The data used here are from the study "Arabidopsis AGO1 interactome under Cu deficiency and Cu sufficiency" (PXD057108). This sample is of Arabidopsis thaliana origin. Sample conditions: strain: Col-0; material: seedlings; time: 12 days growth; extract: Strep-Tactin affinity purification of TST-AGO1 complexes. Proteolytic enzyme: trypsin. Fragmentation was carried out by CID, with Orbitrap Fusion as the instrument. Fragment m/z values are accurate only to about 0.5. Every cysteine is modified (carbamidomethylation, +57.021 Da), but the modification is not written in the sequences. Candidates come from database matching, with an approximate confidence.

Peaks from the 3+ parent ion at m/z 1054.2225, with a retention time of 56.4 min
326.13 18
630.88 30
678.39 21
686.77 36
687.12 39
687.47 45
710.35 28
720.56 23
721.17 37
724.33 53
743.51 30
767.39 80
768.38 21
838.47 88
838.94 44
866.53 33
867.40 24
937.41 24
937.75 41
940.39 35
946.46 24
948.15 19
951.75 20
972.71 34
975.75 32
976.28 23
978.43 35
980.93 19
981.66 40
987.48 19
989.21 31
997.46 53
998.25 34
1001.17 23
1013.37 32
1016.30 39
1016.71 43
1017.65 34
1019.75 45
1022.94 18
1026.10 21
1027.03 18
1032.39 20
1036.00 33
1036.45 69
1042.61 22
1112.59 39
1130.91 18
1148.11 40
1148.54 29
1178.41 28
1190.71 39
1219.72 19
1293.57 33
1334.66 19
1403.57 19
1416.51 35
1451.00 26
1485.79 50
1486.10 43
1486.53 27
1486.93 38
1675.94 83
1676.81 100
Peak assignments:
y17 iso1 1676.81
y17²⁺ 838.47
y17 1675.94
y8 767.39
y21²⁺ 1036.45
b6 724.33
b15 1485.79
y10 937.75
b23²⁺ 1148.11
y31³⁺ 1016.30
y25²⁺ 1190.71
b14²⁺ 687.12
b22²⁺ 1112.59
y9 866.53
b15²⁺ 743.51
y7 710.35
y30-H2O²⁺ 1451.00
y8 iso1 768.38
b10 1032.39
y29²⁺ 1403.57
y14 1334.66
y20²⁺ 987.48
Proposed peptide: NQIRPDGPPGGVLALPEDGNLLAVGGHANPSK 90%
Modified residues: none
Calculated monoisotopic mass: 3159.6425 Da
Order not fixed by the main ion series: Q2-I3, R4-D6, P8-G10, L13-A14, P16-D18, G19-L22, G26-K32